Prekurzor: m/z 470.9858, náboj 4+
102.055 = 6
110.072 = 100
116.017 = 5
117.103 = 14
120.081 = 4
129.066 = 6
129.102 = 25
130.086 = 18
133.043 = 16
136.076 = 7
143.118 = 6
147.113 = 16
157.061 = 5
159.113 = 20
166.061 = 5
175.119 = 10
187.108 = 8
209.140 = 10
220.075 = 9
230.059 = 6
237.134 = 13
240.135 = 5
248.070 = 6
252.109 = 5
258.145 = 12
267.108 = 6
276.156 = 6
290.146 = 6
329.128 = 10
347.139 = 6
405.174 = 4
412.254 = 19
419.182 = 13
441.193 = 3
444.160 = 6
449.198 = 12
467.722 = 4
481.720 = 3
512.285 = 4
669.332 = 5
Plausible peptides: {"VC[Carbamidomethyl]SVVHEGLHNHHVEK": "very likely"}
Theoretical neutral mass: 1879.9111 Da
Matched intensity: 49%
Measured neutral mass: 1879.914 Da
Stretches of unproven order: V1-S3, V4-H12, H13-V14
Ions assigned:
102.055 = 6 imm E
110.072 = 100 imm H
116.017 = 5 ?
117.103 = 14 ?
120.081 = 4 ?
129.066 = 6 ?
129.102 = 25 y1-H2O
130.086 = 18 y1-NH3
133.043 = 16 imm C(cam)
136.076 = 7 ?
143.118 = 6 ?
147.113 = 16 y1
157.061 = 5 ?
159.113 = 20 ?
166.061 = 5 ?
175.119 = 10 ?
187.108 = 8 ?
209.140 = 10 ?
220.075 = 9 ?
230.059 = 6 ?
237.134 = 13 ?
240.135 = 5 ?
248.070 = 6 ?
252.109 = 5 ?
258.145 = 12 y2-H2O
267.108 = 6 ?
276.156 = 6 y2
290.146 = 6 ?
329.128 = 10 b3-H2O
347.139 = 6 b3
405.174 = 4 ?
412.254 = 19 ?
419.182 = 13 ?
441.193 = 3 ?
444.160 = 6 ?
449.198 = 12 ?
467.722 = 4 ?
481.720 = 3 ?
512.285 = 4 y4
669.332 = 5 ?

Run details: Sample from Rattus norvegicus. Experimental condition: method: nanoLC-MS/MS, data-dependent acquisition, label-free. Digestion of the proteins employed trypsin.